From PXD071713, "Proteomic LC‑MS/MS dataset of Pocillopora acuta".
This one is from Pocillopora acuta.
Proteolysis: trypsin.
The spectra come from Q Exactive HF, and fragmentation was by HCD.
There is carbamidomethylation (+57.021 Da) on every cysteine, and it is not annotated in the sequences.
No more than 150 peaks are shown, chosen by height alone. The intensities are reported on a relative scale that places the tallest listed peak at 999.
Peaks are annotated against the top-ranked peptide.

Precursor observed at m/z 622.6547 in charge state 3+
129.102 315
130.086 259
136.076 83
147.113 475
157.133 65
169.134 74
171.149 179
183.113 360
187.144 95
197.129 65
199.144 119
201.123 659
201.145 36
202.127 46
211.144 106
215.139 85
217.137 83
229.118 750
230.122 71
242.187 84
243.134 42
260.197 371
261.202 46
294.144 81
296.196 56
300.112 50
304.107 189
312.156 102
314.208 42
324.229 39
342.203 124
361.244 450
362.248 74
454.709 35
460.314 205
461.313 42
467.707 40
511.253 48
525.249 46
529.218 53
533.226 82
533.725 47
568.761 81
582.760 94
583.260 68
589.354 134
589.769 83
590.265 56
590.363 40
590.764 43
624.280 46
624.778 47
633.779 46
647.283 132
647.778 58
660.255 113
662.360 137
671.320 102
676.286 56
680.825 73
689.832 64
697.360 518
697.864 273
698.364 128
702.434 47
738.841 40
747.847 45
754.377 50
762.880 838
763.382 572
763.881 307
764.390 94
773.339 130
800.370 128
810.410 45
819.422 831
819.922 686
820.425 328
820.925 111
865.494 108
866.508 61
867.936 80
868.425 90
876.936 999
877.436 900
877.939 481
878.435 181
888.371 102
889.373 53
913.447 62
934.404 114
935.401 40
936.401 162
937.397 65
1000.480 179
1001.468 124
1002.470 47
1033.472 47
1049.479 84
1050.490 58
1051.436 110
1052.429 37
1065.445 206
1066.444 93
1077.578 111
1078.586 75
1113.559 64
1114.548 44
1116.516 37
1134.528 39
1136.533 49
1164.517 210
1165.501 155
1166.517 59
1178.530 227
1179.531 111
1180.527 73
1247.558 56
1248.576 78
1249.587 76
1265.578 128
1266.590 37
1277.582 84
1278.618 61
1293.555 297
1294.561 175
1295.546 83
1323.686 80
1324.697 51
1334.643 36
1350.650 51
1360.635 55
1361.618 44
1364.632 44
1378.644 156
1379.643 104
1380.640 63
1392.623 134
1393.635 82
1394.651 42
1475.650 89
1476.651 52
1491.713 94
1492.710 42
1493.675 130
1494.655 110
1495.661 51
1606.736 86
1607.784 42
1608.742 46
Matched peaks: y1-H2O = 129.102 | y1-NH3 = 130.086 | imm. Y = 136.076 | y1 = 147.113 | int. TL-CO = 187.144 | int. TL-H2O = 197.129 | a2 = 201.123 | a2 M+1 = 202.127 | int. TL = 215.139 | b2 = 229.118 | b2 M+1 = 230.122 | y2-H2O = 242.187 | int. IE = 243.134 | y2 = 260.197 | y2 M+1 = 261.202 | a3 = 314.208 | b3 = 342.203 | y3 = 361.244 | y3 M+1 = 362.248 | y4 = 460.314 | y4 M+1 = 461.313 | int. CRPD = 529.218 | b9^2+ = 582.760 | b9^2+ M+1 = 583.260 | y5 = 589.354 | y11^2+ = 697.360 | y11^2+ M+1 = 697.864 | y11^2+ M+2 = 698.364 | y6 = 702.434 | y12^2+ = 762.880 | y12^2+ M+1 = 763.382 | y12^2+ M+2 = 763.881 | y13-H2O^2+ = 810.410 | y13^2+ = 819.422 | y13^2+ M+1 = 819.922 | y13^2+ M+2 = 820.425 | y13^2+ M+3 = 820.925 | y7 = 865.494 | y14-H2O^2+ = 867.936 | y14^2+ = 876.936 | y14^2+ M+1 = 877.436 | y14^2+ M+2 = 877.939 | y14^2+ M+3 = 878.435 | y9 = 1077.578 | y9 M+1 = 1078.586 | b9 = 1164.517
Peptide call: IDIMCRPDYIEVTLK, firm
Modified residues: only the fixed ones | Formula: C82H136N20O25S2 | Calculated mass: 1864.9427 Da | Backbone bonds with an ion: 12 of 14 | Stretches of unproven order: C5-R6, P7-D8